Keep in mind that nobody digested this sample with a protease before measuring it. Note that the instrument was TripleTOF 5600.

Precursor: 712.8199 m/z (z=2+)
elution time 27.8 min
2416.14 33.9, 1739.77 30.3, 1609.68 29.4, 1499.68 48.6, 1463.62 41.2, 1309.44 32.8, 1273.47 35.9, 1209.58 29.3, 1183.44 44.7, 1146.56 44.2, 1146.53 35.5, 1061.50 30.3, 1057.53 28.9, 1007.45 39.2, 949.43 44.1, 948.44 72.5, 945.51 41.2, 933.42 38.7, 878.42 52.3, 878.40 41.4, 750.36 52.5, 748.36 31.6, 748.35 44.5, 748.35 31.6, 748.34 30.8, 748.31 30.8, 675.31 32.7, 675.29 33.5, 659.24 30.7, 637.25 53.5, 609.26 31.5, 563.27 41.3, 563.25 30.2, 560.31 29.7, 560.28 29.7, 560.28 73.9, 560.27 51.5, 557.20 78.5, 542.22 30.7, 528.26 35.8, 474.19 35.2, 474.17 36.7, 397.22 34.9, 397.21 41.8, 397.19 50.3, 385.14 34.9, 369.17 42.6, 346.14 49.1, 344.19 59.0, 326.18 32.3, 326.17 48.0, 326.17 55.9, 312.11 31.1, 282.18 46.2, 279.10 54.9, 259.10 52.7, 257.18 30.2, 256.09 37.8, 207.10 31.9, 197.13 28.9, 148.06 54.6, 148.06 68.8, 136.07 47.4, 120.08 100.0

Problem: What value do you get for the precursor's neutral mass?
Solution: It is 1423.625 Da, since (m/z − 1.00728) × 2 gives that value.

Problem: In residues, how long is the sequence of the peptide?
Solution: 13 residues.

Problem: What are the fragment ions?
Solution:
560.28  y5
279.10  y2
148.06  y1
637.25  b6
750.36  b7
326.17  internal IDP
136.07  imm(Y)
282.18  internal PIA
397.21  internal DPIA
933.42  y8-18
256.09  b3-18
1146.53  b11
474.19  b5
385.14  b4-18
675.31  y6
609.26  a6

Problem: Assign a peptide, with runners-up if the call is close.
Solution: GSEEAYIDPIAME
Reliability: firm
Also possible: -